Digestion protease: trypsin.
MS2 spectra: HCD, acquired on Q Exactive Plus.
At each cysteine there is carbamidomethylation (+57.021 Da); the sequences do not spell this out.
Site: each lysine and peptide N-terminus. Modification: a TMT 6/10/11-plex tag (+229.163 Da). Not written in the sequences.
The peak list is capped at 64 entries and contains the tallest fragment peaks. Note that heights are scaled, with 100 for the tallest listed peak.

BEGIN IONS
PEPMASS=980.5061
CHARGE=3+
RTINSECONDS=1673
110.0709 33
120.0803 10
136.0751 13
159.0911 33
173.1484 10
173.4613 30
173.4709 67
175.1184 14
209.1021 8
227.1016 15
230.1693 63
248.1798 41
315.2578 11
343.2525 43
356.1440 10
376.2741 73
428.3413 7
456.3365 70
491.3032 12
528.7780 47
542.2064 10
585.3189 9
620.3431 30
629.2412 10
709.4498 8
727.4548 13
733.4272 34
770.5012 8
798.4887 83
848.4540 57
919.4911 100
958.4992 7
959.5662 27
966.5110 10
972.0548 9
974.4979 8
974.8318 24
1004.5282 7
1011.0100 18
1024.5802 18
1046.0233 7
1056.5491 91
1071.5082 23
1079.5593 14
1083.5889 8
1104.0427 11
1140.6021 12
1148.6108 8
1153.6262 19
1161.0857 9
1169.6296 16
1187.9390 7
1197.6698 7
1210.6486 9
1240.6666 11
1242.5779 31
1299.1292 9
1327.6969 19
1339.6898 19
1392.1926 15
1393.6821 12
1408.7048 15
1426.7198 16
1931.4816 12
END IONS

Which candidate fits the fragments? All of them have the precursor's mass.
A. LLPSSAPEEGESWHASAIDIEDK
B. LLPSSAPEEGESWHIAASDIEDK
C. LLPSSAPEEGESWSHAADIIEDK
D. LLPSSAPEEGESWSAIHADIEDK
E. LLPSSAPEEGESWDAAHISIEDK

LLPSSAPEEGESWSAIHADIEDK, labeled D. Matched b and y ion counts: 19 for A, 19 for B, 19 for C, 26 for D and 18 for E.

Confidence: 99%
Peak annotations: 110.0709 is H immonium | 159.0911 is W immonium | 209.1021 is int(HA) | 227.1016 is int(PE) | 230.1693 is tag ion | 315.2578 is a(1) | 343.2525 is b(1) | 356.1440 is int(PEE) | 376.2741 is y(1) | 428.3413 is a(2) | 456.3365 is b(2) | 491.3032 is y(2) | 528.7780 is y(7)++ | 542.2064 is int(PEEGE) | 585.3189 is y(8)++ | 620.3431 is y(3) | 629.2412 is int(PEEGES) | 727.4548 is b(5) | 733.4272 is y(4) | 798.4887 is b(6) | 848.4540 is y(5) | 919.4911 is y(6) | 974.4979 is precursor-H2O+++ | 974.8318 is precursor-NH3+++ | 1011.0100 is b(17)++ | 1024.5802 is b(8) | 1056.5491 is y(7) | 1071.5082 is y(17)++ | 1104.0427 is b(19)++ | 1153.6262 is b(9) | 1169.6296 is y(8) | 1210.6486 is b(10) | 1240.6666 is y(9) | 1242.5779 is y(21)++ | 1299.1292 is y(22)++ | 1327.6969 is y(10) | 1339.6898 is b(11) | 1408.7048 is b(12)-H2O | 1426.7198 is b(12)